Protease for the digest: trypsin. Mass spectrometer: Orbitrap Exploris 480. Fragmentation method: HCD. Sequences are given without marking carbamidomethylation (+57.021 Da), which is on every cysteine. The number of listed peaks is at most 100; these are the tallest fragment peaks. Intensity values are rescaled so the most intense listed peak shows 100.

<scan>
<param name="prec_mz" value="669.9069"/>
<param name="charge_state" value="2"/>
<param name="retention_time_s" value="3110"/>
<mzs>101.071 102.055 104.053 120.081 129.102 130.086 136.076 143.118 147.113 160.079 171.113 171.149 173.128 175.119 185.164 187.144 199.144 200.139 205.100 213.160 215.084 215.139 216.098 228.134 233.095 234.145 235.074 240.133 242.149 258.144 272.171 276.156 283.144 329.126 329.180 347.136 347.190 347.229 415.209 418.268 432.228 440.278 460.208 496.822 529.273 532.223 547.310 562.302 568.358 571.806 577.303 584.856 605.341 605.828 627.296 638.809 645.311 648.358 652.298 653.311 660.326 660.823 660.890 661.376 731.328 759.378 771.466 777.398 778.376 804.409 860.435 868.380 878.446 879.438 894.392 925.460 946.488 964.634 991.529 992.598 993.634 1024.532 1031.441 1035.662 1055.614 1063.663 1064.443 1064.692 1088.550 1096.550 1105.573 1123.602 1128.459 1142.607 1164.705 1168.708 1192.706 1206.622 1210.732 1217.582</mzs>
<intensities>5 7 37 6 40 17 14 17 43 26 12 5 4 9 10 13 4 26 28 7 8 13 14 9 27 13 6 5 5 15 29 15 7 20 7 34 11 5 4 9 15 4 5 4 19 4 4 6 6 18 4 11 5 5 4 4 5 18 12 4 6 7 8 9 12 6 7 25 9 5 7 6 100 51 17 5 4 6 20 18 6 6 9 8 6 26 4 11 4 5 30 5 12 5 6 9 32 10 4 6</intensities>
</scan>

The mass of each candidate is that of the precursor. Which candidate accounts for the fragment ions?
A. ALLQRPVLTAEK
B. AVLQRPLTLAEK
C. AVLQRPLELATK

B
Totals of matched b and y ions: 6 for A, 13 for B and 8 for C.

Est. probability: 99%
Annotation: 101.071 imm. Q; 102.055 imm. E; 129.102 y1-H2O; 130.086 y1-NH3; 143.118 a2; 147.113 y1; 171.113 b2; 258.144 y2-H2O; 276.156 y2; 329.180 y3-H2O; 347.190 y3; 440.278 b8^2+; 496.822 b9^2+; 568.358 b5; 584.856 y10^2+; 771.466 y7; 1035.662 a10; 1055.614 y9; 1063.663 b10; 1164.705 a11; 1168.708 y10; 1192.706 b11
Probable second peptide in the scan: MTNITETEALSK, 2+, precursor 669.33. Ions: 233.095 b2; 234.145 y2; 347.136 b3; 347.229 y3; 418.268 y4; 547.310 y5; 648.358 y6; 777.398 y7; 878.446 y8; 991.529 y9; 1105.573 y10; 1206.622 y11